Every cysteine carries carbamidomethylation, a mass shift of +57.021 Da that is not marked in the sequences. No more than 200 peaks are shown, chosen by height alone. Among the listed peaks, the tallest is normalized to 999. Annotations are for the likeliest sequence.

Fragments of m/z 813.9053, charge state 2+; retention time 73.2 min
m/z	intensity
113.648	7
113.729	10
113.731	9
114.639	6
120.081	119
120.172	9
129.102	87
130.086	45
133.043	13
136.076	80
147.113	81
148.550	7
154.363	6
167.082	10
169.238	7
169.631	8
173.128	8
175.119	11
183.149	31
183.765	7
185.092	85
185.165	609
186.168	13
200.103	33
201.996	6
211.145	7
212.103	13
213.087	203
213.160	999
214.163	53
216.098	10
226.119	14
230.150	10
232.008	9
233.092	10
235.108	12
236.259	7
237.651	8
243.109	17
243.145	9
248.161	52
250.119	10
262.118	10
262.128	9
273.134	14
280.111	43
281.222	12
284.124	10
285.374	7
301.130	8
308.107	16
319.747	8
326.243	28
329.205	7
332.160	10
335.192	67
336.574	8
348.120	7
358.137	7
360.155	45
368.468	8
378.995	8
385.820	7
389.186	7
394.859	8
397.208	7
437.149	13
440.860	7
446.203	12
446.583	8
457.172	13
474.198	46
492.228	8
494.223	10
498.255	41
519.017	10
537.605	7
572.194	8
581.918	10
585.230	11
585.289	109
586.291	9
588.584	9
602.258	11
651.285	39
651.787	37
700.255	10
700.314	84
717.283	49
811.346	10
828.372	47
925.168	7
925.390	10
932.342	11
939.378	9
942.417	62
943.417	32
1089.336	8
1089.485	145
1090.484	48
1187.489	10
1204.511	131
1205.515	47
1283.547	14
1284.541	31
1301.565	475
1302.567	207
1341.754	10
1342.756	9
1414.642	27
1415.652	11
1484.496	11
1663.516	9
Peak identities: 147.113 (y1), 248.161 (y2), 335.192 (y3), 498.255 (y4), 585.289 (y5), 700.314 (y6), 828.372 (y7), 942.417 (y8), 1089.485 (y9), 1204.511 (y10), 1301.565 (y11), 651.285 (y11++), 1414.642 (y12), 213.160 (b2), 326.243 (b3), 129.102 (y1-H2O), 130.086 (y1-NH3), 230.150 (y2-H2O), 811.346 (y7-NH3), 925.390 (y8-NH3), 1187.489 (y10-NH3), 1283.547 (y11-H2O), 1284.541 (y11-NH3), 185.165 (a2), 183.149 (internal IP-CO), 185.092 (internal PD-CO), 211.145 (internal IP), 213.087 (internal PD), 243.109 (internal NQ), 262.118 (internal FN), 358.137 (internal NQD), 360.155 (internal PDF), 474.198 (internal PDFN), 602.258 (internal PDFNQ), 717.283 (internal PDFNQD), 120.081 (F immonium), 136.076 (Y immonium), 186.168 (a2 isotope), 214.163 (b2 isotope), 586.291 (y5 isotope), 651.787 (y11++ isotope), 943.417 (y8 isotope), 1090.484 (y9 isotope), 1205.515 (y10 isotope), 1302.567 (y11 isotope), 1415.652 (y12 isotope)
Call: LVIPDFNQDSYSTK
Estimated probability: 0.99
Formula: C73H111N17O25 | Precursor error: +1.4 ppm | Explained intensity: 87% | Backbone bonds with an ion: 12 of 13 | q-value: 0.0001 | Precursor neutral mass: 1625.796 Da | Residues whose order the peaks leave open: L1-V2

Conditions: Proteins were subjected to digestion with trypsin. Measurements were performed with Q Exactive as the instrument.